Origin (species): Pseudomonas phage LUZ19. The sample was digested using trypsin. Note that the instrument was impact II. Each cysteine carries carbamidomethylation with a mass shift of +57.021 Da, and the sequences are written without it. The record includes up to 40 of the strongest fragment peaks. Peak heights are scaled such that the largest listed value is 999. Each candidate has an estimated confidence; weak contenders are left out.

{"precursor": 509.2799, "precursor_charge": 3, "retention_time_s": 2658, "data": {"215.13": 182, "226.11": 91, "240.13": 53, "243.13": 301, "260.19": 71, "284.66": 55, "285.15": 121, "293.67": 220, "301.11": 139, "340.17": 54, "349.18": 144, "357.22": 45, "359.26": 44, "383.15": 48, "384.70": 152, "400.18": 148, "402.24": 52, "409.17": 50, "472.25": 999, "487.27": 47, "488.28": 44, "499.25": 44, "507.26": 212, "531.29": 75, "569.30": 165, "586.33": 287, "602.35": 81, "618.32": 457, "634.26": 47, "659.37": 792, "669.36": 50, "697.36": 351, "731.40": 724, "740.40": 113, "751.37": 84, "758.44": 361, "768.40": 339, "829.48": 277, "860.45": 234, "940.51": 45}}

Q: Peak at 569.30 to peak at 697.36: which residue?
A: Here the gap is 128.06, a match for glutamine (Q) with its residue mass of 128.06.

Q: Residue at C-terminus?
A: Lysine (K).

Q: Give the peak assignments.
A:
y2: 260.19
b5++: 285.15
GNE internal: 301.11
b6++: 349.18
b3: 357.22
y3: 359.26
b7++: 384.70
VGNE internal: 400.18
b4: 472.25
b5: 569.30
y5: 602.35
y6: 659.37
a6: 669.36
b6: 697.36
a7: 740.40
b7-NH3: 751.37
y7: 758.44
b7: 768.40
y8: 829.48
y9-NH3: 940.51

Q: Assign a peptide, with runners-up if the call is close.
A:
#1 TRVDPQAVGNEVLK (very high, 99%)

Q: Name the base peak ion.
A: m/z 472.25 corresponds to b4, i.e. the first 4 residues (TRVD), charge 1+.

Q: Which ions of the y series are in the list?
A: y2, y3, y5, y6, y7 and y8.

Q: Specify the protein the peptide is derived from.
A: Internal virion protein (gp36, A9J7C3), residues 689 to 702.

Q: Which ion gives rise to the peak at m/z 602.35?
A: m/z 602.35 is labelled y5, which refers to the last 5 residues (NEVLK), charge 1+.